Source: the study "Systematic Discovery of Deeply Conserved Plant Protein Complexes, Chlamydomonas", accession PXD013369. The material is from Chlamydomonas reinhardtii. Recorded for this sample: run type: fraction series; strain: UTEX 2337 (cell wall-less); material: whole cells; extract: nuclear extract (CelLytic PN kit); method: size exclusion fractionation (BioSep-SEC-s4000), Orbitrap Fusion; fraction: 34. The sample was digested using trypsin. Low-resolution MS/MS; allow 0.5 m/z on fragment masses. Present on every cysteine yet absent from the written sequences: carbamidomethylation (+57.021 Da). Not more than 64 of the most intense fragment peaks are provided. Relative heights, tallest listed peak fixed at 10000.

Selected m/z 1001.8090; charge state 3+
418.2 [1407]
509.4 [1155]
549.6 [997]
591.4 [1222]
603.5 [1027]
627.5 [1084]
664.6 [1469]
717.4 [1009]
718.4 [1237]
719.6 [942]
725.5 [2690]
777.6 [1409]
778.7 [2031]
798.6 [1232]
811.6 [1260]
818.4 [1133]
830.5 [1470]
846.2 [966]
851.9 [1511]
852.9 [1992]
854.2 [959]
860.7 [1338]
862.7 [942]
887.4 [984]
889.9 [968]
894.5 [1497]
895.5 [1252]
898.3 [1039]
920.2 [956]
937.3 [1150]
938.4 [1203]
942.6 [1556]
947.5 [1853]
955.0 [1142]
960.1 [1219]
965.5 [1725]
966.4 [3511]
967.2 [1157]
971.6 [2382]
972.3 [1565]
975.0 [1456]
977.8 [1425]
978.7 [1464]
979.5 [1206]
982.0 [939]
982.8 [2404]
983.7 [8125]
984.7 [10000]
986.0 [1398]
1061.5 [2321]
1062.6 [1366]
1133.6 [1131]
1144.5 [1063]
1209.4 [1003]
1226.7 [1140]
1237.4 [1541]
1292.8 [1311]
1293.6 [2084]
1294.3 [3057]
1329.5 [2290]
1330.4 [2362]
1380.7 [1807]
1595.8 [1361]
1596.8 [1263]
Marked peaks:
418.2 y4
717.4 y7
818.4 y8
947.5 y9
1061.5 y11
889.9 y19^2
955.0 y20^2
983.7 y21^2
894.5 b8
1226.7 b12
1595.8 b17
798.6 b17^2
1237.4 b26^2
1293.6 b27^2
1329.5 b28^2
1062.6 y11 M+1
1596.8 b17 M+1
Putative IDs: {"FGVVSMCIGSGMGAAAVFEAGGETDALATAR": 0.90}
Matched intensity: 29%
From protein: acetyl-CoA C-acyltransferase (CHLRE_17g723650v5, A8J6J6)
Position in protein: 416-446
Organism: Chlamydomonas reinhardtii
Neutral mass: 3002.405 Da